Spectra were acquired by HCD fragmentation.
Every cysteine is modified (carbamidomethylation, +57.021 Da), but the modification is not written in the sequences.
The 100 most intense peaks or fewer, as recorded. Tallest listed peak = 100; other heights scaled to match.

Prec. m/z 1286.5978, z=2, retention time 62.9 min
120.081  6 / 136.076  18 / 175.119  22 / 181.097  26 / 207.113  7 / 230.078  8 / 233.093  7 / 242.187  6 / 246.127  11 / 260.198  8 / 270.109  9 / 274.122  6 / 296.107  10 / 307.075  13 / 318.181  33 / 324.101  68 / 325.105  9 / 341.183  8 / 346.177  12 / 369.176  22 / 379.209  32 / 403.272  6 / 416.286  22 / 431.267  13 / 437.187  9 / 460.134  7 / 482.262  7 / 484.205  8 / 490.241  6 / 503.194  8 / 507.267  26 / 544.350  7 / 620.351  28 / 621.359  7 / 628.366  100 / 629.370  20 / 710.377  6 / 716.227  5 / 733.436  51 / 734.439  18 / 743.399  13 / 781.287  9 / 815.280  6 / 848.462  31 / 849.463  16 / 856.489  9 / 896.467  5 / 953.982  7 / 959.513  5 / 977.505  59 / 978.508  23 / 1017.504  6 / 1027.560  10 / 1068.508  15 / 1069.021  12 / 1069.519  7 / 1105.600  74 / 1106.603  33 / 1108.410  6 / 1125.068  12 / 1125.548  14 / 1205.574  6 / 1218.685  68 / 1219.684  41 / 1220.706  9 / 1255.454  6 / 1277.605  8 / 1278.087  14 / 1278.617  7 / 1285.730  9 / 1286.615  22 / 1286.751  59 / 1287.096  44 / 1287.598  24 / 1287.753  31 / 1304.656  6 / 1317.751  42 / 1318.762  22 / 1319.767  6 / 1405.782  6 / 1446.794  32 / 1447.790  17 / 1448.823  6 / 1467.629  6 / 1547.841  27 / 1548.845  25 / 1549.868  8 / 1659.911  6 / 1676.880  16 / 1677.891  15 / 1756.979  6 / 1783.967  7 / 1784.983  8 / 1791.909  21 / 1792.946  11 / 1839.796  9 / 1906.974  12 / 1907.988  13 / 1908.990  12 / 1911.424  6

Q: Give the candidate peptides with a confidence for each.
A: YCLNDDDETEVLKEDIIQGFR (0.99)

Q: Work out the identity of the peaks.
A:
| m/z | ion |
|---|---|
| 120.081 | F immonium |
| 136.076 | Y immonium |
| 175.119 | y1 |
| 230.078 | int(ND) |
| 242.187 | int(LK) |
| 246.127 | int(CL-28) |
| 274.122 | int(CL) |
| 296.107 | a2 |
| 324.101 | b2 |
| 325.105 | b2 iso1 |
| 379.209 | y3 |
| 437.187 | b3 |
| 460.134 | int(NDDD) |
| 490.241 | y4-17 |
| 503.194 | int(CLND) |
| 507.267 | y4 |
| 620.351 | y5 |
| 621.359 | y5 iso1 |
| 733.436 | y6 |
| 734.439 | y6 iso1 |
| 781.287 | b6 |
| 848.462 | y7 |
| 849.463 | y7 iso1 |
| 896.467 | y15^2 |
| 977.505 | y8 |
| 978.508 | y8 iso1 |
| 1068.508 | y18^2 |
| 1105.600 | y9 |
| 1106.603 | y9 iso1 |
| 1218.685 | y10 |
| 1219.684 | y10 iso1 |
| 1278.087 | precursor-17^2 |
| 1317.751 | y11 |
| 1318.762 | y11 iso1 |
| 1319.767 | y11 iso2 |
| 1446.794 | y12 |
| 1447.790 | y12 iso1 |
| 1547.841 | y13 |
| 1548.845 | y13 iso1 |
| 1676.880 | y14 |
| 1677.891 | y14 iso1 |
| 1791.909 | y15 |